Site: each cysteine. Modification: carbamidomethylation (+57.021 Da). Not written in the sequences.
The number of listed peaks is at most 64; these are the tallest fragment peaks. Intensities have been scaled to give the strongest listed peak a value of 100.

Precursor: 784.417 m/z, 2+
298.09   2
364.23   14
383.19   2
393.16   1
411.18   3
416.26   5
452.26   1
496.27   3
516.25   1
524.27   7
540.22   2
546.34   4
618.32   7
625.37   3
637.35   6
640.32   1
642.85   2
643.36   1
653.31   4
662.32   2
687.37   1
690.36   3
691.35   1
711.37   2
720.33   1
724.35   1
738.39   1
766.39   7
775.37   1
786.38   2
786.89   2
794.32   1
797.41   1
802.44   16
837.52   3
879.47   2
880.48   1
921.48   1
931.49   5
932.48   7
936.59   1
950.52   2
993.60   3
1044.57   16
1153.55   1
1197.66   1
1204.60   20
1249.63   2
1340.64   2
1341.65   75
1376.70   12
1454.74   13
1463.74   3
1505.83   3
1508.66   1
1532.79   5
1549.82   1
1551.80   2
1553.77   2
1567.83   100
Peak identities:
416.26 → y(3) +IQR
618.32 → y(5) +SD
802.44 → y(7) +LA
931.49 → y(8) +E
1044.57 → y(9) +L
1204.60 → y(10) +C
1341.65 → y(11) +H
1454.74 → y(12) +L
364.23 → b(3) +ILH
524.27 → b(4) +C
637.35 → b(5) +L
766.39 → b(6) +E
879.47 → b(7) +L
950.52 → b(8) +A
662.32 → y(11)-H2O++
1376.70 → b(12)-NH3
496.27 → a(4)
1567.83 → parent
411.18 → int(LHC)
516.25 → int(CLEL)
540.22 → int(HCLE)
Possible sequences:
* ILHCLELASDIQR: 0.99
Modified residues: only the fixed ones
Theoretical neutral mass: 1566.8188 Da
Share of listed intensity explained: 80%
Cleavages seen: 9 of 12
Organism: Mus musculus
Measured neutral mass: 1566.819 Da
Order not fixed by the main ion series: S9-D10, I11-R13

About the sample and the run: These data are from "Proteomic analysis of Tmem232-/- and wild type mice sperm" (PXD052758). The sample was sourced from Mus musculus. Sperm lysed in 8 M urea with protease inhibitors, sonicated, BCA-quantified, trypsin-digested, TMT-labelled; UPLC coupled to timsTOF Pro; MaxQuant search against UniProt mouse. For digestion, trypsin was used. The instrument was timsTOF Pro. Note that fragments of known charge are reported as if singly charged.